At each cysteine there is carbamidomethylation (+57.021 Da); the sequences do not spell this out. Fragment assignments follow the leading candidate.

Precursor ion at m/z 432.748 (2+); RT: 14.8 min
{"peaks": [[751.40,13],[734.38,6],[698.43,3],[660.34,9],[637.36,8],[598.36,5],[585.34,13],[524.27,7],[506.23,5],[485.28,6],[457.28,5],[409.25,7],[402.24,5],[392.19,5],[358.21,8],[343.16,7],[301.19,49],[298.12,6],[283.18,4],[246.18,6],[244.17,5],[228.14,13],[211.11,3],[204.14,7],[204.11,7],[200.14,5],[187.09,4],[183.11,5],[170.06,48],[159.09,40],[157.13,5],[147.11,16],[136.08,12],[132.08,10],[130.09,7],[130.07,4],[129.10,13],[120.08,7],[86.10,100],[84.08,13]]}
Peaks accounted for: 86.10 (imm. L/I), 147.11 (y1), 84.08 (imm. K-NH3), 129.10 (y1-H2O), 751.40 (y7), 228.14 (b3), 136.08 (imm. Y), 637.36 (y5), 130.09 (y1-NH3), 734.38 (y7-NH3), 200.14 (a3), 506.23 (b5)
Rank 1: IGGYDVIK - 95%
Calculated monoisotopic mass: 863.4753 Da | Intensity explained: 42% | Cleavages seen: 4 of 7 | Protein: Probable quinone oxidoreductase (ZTA1, P38230) | Protein positions: 17-24 | Protein's organism: Saccharomyces cerevisiae | Termini: one end was not made by the enzyme | Order not shown by the fragments: Y4-D5, V6-I7

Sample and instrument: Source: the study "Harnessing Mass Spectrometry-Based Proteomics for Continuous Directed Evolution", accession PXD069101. Material from Saccharomyces cerevisiae was analysed. The sample: method: nano C18 LC, Orbitrap Fusion DDA, label-free. The sample was digested using trypsin. Fragmentation = HCD.